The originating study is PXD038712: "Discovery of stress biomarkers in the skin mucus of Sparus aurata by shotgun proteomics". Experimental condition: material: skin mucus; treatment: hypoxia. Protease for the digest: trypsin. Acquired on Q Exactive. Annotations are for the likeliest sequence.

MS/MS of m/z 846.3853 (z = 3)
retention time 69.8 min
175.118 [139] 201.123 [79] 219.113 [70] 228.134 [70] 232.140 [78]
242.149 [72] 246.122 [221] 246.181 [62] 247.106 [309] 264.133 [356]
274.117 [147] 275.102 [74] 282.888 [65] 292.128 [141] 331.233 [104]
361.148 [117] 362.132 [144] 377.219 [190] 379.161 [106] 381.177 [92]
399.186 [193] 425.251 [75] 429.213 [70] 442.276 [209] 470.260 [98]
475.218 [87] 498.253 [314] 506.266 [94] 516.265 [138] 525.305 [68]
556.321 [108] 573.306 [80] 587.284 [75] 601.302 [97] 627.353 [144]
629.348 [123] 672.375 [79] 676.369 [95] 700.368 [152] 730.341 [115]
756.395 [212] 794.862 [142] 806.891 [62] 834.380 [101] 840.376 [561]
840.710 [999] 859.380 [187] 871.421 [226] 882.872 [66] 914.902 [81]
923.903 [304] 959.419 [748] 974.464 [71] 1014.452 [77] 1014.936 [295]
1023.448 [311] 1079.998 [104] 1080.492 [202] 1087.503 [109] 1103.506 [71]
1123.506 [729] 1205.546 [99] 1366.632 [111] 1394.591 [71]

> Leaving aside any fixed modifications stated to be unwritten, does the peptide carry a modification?
Nope.

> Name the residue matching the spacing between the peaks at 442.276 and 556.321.
The gap is 114.045, which matches asparagine (N), residue mass 114.043.

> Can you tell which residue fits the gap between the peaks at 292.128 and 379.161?
The residue matching the gap of 87.033 is serine (S), residue mass 87.032.

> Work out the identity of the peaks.
- 175.118: y1
- 201.123: SL internal
- 232.140: y2
- 242.149: LQ internal
- 264.133: a2
- 274.117: b2-H2O
- 275.102: b2-NH3
- 292.128: b2
- 361.148: b3-H2O
- 362.132: b3-NH3
- 379.161: b3
- 425.251: y4-NH3
- 442.276: y4
- 475.218: b4-NH3
- 556.321: y5
- 627.353: y6
- 730.341: y13++
- 756.395: y7
- 794.862: y14++
- 840.376: parent-H2O+++
- 840.710: parent-NH3+++
- 859.380: y15++
- 871.421: y8
- 914.902: y16-H2O++
- 923.903: y16++
- 959.419: y17++
- 1014.452: y18-H2O++
- 1014.936: y18-NH3++
- 1023.448: y18++
- 1079.998: y19++
- 1080.492: y19++ 13C
- 1087.503: y10
- 1123.506: y20++

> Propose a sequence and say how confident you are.
1. QYSLQAEEERESTDDEANPLGR	confident

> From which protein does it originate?
E3 ubiquitin-protein ligase (TRIP12, A0A671XKT8), residues 1442 to 1463.

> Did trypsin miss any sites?
No cut occurred after R10, so the count is 1.

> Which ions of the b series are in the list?
b2 and b3.